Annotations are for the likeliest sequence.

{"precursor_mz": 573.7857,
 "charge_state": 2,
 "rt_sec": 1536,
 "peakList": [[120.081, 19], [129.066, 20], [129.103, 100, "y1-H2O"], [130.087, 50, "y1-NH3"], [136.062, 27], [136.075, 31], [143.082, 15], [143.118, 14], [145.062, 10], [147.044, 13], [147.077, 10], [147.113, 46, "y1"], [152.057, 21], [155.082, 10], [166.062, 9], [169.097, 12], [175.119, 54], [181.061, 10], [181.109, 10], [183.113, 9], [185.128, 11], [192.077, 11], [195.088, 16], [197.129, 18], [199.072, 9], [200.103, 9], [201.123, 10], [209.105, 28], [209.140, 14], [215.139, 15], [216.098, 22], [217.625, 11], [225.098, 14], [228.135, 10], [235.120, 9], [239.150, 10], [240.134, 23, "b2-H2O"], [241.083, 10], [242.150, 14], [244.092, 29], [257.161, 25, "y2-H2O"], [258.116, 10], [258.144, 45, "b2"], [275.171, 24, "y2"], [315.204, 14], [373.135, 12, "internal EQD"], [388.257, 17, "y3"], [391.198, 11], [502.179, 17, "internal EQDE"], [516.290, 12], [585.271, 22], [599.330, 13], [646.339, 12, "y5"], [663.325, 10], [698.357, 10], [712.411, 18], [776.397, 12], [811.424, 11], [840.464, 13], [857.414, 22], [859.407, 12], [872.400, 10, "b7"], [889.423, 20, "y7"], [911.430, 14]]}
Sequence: KEQDEELQK (near certain, 99%)
PTMs: none
Chemical formula: C47H79N13O20
Theoretical neutral mass: 1145.5564 Da
Bond coverage: 5 of 8
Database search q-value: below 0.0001
Source protein: TATA-binding protein-associated factor mot1 (CAALFM_C204500WA, A0A1D8PH70)
Location: 116-124
Measured neutral mass: 1145.557 Da
Order not shown by the fragments: K1-E2, Q3-D4

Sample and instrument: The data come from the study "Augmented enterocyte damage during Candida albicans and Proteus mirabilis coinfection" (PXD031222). Organisms in this study: Candida albicans and Proteus mirabilis HI4320. The proteins were cleaved with trypsin. Instrument = Q Exactive HF.